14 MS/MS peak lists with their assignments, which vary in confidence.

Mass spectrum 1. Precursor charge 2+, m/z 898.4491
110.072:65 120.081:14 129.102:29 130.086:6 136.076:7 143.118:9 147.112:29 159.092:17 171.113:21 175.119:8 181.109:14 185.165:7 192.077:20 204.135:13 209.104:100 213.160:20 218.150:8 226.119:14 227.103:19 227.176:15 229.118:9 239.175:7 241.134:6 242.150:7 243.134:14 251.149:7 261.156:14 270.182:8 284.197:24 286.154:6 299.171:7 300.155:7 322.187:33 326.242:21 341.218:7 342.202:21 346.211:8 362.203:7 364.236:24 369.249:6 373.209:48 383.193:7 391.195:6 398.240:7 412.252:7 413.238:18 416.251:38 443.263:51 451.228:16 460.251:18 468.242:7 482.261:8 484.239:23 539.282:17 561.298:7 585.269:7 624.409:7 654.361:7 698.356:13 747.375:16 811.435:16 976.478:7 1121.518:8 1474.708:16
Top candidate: AHIETTGPEIWAQTGGK
Confidence: very high, 99%
Precursor neutral mass: 1794.884 Da | Residues whose order the peaks leave open: A1-H2, T5-I10, A12-Q13
Matched peaks:
147.112: y1
204.135: y2
261.156: y3
362.203: y4
561.298: y6
747.375: y7
1474.708: y14
209.104: b2
322.187: b3
451.228: b4
129.102: y1-H2O
130.086: y1-NH3
181.109: a2
110.072: imm. H
159.092: imm. W

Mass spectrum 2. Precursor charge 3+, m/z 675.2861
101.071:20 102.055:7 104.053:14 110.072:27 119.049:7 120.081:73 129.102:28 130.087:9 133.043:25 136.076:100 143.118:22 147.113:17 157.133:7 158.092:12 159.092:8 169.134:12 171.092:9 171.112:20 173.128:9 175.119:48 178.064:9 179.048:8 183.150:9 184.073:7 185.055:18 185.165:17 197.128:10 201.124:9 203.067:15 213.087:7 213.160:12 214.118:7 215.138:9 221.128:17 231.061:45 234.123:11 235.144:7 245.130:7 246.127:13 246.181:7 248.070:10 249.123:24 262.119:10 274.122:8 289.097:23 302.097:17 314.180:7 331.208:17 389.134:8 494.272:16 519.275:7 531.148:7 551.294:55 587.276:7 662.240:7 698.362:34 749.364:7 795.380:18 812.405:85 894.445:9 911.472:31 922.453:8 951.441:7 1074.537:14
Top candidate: DDASC(cam)LC(cam)QYVNFGYGVR
Confidence: high, 90%
Precursor neutral mass: 2022.836 Da | Residues whose order the peaks leave open: C5-L6, C7-Q8, G15-V16
Matched peaks:
175.119: y1
331.208: y3
494.272: y4
551.294: y5
698.362: y6
812.405: y7
911.472: y8
1074.537: y9
231.061: b2
302.097: b3
389.134: b4
662.240: b6
158.092: y1-NH3
314.180: y3-NH3
795.380: y7-NH3
894.445: y8-NH3
531.148: b5-H2O
203.067: a2
214.118: int VN
234.123: int NF-CO
246.127: int C(cam)L-CO
248.070: int SC(cam)
262.119: int NF
274.122: int C(cam)L
289.097: int C(cam)Q
101.071: imm. Q
120.081: imm. F
133.043: imm. C(cam)
136.076: imm. Y

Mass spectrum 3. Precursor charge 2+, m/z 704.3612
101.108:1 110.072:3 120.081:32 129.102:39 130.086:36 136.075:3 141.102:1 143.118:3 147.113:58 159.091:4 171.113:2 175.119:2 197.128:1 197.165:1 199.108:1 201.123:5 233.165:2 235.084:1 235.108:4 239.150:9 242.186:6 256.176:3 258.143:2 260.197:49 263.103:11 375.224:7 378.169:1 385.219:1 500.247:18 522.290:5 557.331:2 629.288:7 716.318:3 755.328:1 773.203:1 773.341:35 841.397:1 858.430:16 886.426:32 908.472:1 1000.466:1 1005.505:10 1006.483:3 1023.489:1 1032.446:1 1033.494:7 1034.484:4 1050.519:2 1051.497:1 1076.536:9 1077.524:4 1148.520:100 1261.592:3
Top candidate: VREDESGIFDIK
Confidence: very high, 99%
Precursor neutral mass: 1406.708 Da | Residues whose order the peaks leave open: V1-R2
Matched peaks:
147.113: y1
260.197: y2
375.224: y3
522.290: y4
908.472: y8
1023.489: y9
256.176: b2
385.219: b3
500.247: b4
629.288: b5
716.318: b6
773.341: b7
886.426: b8
1033.494: b9
1148.520: b10
1261.592: b11
129.102: y1-H2O
130.086: y1-NH3
242.186: y2-H2O
1006.483: y9-NH3
239.150: b2-NH3
755.328: b7-H2O
378.169: b7-H2O²⁺
858.430: a8
1005.505: a9
143.118: int GI-CO
171.113: int GI
235.108: int FD-CO
258.143: int SGI
263.103: int FD
101.108: imm. K
120.081: imm. F

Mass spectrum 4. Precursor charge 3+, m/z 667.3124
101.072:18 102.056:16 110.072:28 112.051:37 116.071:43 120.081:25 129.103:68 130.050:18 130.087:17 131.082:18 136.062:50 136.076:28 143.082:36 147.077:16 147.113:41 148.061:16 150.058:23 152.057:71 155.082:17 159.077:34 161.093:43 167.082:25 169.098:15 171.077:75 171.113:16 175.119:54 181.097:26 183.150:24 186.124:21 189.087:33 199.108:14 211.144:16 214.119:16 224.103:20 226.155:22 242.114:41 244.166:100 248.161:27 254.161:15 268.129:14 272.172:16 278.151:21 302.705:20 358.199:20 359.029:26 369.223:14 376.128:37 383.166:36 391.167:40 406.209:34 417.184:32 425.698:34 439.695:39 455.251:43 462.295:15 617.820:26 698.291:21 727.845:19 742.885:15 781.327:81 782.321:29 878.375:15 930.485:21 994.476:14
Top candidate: STASAS(ph)PTSTSTEHLTLTK
Confidence: low, 40%
Also possible: STASASPTS(ph)TSTEHLTLTK - very low, 15%; STASASPTSTS(ph)TEHLTLTK - very low, 10%; STASASPT(ph)STSTEHLTLTK - very low, 10%
The site of the modification is ambiguous.
Precursor neutral mass: 1998.915 Da
Matched peaks, taking the likeliest candidate:
147.113: y1
248.161: y2
462.295: y4
189.087: b2
129.103: y1-H2O
130.087: y1-NH3
116.071: y2-NH3²⁺
742.885: y14-H3PO4²⁺
171.077: b2-H2O
242.114: b3-H2O
161.093: a2
102.056: imm. E
110.072: imm. H

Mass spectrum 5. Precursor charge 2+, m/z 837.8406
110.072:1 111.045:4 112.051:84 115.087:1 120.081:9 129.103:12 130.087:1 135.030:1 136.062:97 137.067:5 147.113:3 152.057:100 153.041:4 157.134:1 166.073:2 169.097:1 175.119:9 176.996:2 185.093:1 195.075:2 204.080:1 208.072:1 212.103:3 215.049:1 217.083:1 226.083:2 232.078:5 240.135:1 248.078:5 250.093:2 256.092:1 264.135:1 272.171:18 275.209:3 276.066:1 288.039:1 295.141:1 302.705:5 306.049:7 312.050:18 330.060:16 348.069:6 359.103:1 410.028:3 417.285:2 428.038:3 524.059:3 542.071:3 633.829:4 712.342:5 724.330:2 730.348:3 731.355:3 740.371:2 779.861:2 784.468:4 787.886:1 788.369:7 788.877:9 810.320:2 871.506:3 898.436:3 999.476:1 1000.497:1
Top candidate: (ac)-ST(ph)PNS(ph)DSPAAQAAKK
Confidence: low, 45%
Also possible: (ac)-S(ph)TPNS(ph)DSPAAQAAKK - very low, 30%
The site of the modification is ambiguous.
Precursor neutral mass: 1673.667 Da
Matched peaks, taking the likeliest candidate:
147.113: y1
275.209: y2
417.285: y4
784.468: y8
871.506: y9
129.103: y1-H2O
130.087: y1-NH3
633.829: y13-H3PO4²⁺
724.330: y14-H3PO4²⁺

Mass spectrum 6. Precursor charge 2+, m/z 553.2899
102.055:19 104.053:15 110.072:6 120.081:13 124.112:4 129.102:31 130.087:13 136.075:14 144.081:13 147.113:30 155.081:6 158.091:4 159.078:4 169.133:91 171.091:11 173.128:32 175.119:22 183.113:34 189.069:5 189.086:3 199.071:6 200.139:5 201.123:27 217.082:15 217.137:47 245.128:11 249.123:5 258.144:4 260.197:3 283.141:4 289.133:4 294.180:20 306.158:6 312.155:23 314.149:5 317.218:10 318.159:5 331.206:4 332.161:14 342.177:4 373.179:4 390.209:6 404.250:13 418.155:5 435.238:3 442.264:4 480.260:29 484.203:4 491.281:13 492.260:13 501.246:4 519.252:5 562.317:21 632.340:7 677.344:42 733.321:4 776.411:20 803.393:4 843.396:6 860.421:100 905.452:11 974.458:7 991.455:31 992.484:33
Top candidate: LSEVDASSGIK
Confidence: very high, 99%
Precursor neutral mass: 1104.565 Da | Residues whose order the peaks leave open: none
Matched peaks:
147.113: y1
260.197: y2
317.218: y3
404.250: y4
491.281: y5
562.317: y6
677.344: y7
776.411: y8
905.452: y9
992.484: y10
201.123: b2
129.102: y1-H2O
130.087: y1-NH3
183.113: b2-H2O
312.155: b3-H2O
173.128: a2
258.144: int SGI
102.055: imm. E

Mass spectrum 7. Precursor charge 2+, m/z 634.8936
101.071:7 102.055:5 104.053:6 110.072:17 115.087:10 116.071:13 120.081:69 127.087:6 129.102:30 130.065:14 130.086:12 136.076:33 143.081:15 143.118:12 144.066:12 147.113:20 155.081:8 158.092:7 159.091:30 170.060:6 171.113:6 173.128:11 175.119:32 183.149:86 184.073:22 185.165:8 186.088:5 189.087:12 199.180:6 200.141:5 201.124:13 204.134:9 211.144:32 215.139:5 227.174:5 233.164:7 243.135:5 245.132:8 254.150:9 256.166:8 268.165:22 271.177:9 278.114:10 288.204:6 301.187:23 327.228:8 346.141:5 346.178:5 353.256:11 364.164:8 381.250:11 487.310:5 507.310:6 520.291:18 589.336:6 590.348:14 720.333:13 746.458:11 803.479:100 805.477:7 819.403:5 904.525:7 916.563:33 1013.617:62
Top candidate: AALPIGLITMLR
Confidence: very high, 99%
Precursor neutral mass: 1267.773 Da | Residues whose order the peaks leave open: T9-M10
Matched peaks:
175.119: y1
288.204: y2
520.291: y4
746.458: y6
803.479: y7
916.563: y8
1013.617: y9
507.310: y9²⁺
143.081: b2
256.166: b3
158.092: y1-NH3
271.177: y2-NH3
115.087: a2
268.165: int PIG
346.178: int ITM
381.250: int LPIG
104.053: imm. M

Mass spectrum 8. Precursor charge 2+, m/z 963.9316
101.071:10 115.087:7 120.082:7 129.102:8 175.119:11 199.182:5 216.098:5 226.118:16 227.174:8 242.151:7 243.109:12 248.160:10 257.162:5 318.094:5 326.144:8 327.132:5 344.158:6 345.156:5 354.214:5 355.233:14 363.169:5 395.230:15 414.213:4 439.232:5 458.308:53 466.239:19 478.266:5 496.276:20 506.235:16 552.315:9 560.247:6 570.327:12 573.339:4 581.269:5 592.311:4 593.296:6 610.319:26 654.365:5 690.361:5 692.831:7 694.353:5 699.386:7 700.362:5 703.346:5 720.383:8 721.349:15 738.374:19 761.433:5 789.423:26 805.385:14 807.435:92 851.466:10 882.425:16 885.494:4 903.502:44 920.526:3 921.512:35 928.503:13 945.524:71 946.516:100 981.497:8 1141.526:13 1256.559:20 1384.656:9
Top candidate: SDDPQKDC(cam)VSTIDQYR
Confidence: high, 90%
Precursor neutral mass: 1925.849 Da | Residues whose order the peaks leave open: S1-D3, P4-Q5, S10-T11, Q14-Y15
Matched peaks:
175.119: y1
466.239: y3
581.269: y4
694.353: y5
882.425: y7
981.497: y8
1141.526: y9
1256.559: y10
1384.656: y11
692.831: y11²⁺
805.385: y13²⁺
318.094: b3
101.071: imm. Q

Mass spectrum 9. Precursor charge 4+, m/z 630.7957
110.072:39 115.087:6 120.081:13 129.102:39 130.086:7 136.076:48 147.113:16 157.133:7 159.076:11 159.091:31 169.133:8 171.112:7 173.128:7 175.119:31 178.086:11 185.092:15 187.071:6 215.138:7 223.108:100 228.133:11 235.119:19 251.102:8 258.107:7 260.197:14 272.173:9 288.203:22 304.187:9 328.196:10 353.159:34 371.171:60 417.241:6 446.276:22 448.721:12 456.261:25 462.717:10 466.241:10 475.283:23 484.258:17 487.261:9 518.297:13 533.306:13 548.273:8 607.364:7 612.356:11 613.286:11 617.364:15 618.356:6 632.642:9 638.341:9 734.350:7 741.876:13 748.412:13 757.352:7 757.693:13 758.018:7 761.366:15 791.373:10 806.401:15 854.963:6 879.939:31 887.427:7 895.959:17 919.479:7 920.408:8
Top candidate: SYDATSHFETSTEDVKDIYRR
Confidence: high, 90%
Precursor neutral mass: 2519.154 Da | Residues whose order the peaks leave open: S1-Y2, D3-S6, T10-D14, V15-D17, I18-R20
Matched peaks:
175.119: y1
607.364: y4
304.187: y4²⁺
475.283: y7²⁺
741.876: y12²⁺
806.401: y13²⁺
879.939: y14²⁺
632.642: y15³⁺
757.352: y19³⁺
251.102: b2
417.241: y6-NH3²⁺
223.108: a2
110.072: imm. H
120.081: imm. F
136.076: imm. Y
757.693: y19³⁺ 13C

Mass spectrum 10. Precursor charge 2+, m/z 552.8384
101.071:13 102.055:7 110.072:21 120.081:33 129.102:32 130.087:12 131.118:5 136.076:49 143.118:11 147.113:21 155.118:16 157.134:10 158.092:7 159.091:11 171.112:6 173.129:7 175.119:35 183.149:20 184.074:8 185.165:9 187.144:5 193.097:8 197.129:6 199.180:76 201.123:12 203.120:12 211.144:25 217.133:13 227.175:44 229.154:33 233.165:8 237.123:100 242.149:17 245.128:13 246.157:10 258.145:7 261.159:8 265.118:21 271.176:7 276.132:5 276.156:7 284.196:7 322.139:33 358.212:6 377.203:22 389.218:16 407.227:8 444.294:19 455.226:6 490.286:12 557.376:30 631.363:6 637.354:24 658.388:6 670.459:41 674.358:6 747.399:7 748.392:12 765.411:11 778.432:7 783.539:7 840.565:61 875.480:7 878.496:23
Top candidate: TYGIIIGVLR
Confidence: high, 90%
Precursor neutral mass: 1103.662 Da | Residues whose order the peaks leave open: T1-Y2, G7-L9
Matched peaks:
175.119: y1
444.294: y4
557.376: y5
670.459: y6
783.539: y7
840.565: y8
265.118: b2
322.139: b3
158.092: y1-NH3
271.176: y2-NH3
237.123: a2
284.196: int GII
136.076: imm. Y
Further peaks fit a co-eluting peptide: ILIQFLTEK (2+), giving y1 147.113, b2 227.175, y2 276.156, y3 377.203, y4 490.286, y5 637.354, y6 765.411, y7 878.496

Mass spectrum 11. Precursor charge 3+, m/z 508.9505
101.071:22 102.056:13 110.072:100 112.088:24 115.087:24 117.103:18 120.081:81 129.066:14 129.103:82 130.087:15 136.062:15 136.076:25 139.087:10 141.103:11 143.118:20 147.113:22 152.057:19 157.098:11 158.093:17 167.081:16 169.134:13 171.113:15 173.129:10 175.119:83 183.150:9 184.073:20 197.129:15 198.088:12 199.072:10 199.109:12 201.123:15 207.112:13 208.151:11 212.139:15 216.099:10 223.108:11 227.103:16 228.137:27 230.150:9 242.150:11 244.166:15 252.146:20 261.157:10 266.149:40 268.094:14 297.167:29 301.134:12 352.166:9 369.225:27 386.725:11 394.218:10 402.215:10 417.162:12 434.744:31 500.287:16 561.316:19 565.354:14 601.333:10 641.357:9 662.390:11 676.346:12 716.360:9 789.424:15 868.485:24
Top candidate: VQIIGNLADTPEVR
Confidence: high, 90%
Precursor neutral mass: 1523.830 Da | Residues whose order the peaks leave open: V1-Q2, I3-A8, P11-V13
Matched peaks:
175.119: y1
500.287: y4
601.333: y5
716.360: y6
228.137: b2
158.093: y1-NH3
101.071: imm. Q
102.056: imm. E
112.088: imm. R-NH3

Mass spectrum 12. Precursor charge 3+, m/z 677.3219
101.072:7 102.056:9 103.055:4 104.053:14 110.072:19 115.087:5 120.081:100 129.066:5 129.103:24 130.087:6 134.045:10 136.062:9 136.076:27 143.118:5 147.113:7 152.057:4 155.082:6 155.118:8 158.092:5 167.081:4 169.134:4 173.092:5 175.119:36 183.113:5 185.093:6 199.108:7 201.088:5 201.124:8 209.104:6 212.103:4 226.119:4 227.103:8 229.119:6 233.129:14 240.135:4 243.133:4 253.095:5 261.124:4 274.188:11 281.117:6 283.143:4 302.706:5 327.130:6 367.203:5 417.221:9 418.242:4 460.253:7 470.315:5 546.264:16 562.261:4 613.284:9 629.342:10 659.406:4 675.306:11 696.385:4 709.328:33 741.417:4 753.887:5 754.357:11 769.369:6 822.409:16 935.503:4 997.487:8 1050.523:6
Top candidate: SLTT(ph)PESAIDILYENQR
Confidence: low, 60%
Also possible: SLTTPES(ph)AIDILYENQR - very low, 20%; SLT(ph)TPESAIDILYENQR - very low, 15%; S(ph)LTTPESAIDILYENQR - very low, 5%
The site of the modification is ambiguous.
Precursor neutral mass: 2028.944 Da
Matched peaks, taking the likeliest candidate:
175.119: y1
417.221: y3
546.264: y4
709.328: y5
822.409: y6
935.503: y7
1050.523: y8
201.124: b2
158.092: y1-NH3
183.113: b2-H2O
769.369: b8-H3PO4
997.487: b10-H3PO4
613.284: int PESAID
101.072: imm. Q
102.056: imm. E
136.076: imm. Y

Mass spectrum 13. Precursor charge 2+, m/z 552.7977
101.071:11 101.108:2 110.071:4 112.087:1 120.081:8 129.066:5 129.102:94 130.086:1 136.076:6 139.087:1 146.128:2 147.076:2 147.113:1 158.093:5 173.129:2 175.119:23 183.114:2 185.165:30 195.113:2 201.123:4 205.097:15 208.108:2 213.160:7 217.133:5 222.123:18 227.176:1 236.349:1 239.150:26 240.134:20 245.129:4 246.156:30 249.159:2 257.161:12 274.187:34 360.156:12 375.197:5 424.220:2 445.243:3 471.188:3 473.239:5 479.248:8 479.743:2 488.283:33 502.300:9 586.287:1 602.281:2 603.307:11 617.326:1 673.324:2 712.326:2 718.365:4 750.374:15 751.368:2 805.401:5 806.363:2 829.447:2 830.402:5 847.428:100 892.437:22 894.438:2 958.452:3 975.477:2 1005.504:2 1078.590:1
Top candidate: VLSSTDIDVR
Confidence: very high, 99%
Precursor neutral mass: 1103.581 Da | Residues whose order the peaks leave open: V1-L2, I7-D8
Matched peaks:
175.119: y1
274.187: y2
502.300: y4
617.326: y5
718.365: y6
805.401: y7
892.437: y8
213.160: b2
603.307: b6
158.093: y1-NH3
257.161: y2-NH3
185.165: a2
112.087: imm. R-NH3
Further peaks fit a co-eluting peptide: KQPFDLEAR (2+), giving y2 246.156, y3 375.197, y4 488.283, y6 750.374, y7 847.428

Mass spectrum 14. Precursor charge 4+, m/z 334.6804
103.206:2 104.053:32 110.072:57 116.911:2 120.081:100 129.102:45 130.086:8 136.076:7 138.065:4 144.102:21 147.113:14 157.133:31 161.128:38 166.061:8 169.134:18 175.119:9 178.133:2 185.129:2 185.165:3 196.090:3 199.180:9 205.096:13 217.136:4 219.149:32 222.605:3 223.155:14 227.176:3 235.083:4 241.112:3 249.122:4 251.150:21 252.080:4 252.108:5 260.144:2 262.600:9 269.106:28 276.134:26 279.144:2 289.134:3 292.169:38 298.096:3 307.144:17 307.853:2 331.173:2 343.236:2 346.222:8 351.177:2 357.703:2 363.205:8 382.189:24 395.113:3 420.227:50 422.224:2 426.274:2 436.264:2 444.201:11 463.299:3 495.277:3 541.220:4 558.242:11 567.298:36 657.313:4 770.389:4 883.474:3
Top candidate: AIMHLLVNHC(cam)K
Confidence: very high, 99%
Precursor neutral mass: 1334.692 Da | Residues whose order the peaks leave open: M3-H4
Matched peaks:
147.113: y1
307.144: y2
444.201: y3
222.605: y3²⁺
558.242: y4
657.313: y5
770.389: y6
883.474: y7
422.224: y10³⁺
185.129: b2
129.102: y1-H2O
130.086: y1-NH3
289.134: y2-H2O
541.220: y4-NH3
157.133: a2
351.177: int VNH
382.189: int IMH
463.299: int HLLV
495.277: int IMHL
104.053: imm. M
110.072: imm. H

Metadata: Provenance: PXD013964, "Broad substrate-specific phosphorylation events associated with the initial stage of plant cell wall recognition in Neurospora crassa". The sample originates from Neurospora crassa. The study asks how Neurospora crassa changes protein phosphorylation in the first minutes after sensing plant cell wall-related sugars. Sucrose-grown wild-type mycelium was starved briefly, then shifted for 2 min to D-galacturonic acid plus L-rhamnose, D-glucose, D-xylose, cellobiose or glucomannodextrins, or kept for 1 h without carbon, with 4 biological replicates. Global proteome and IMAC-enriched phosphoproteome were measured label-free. Proteins were proteolysed with trypsin. What were the spectra measured on? Q Exactive.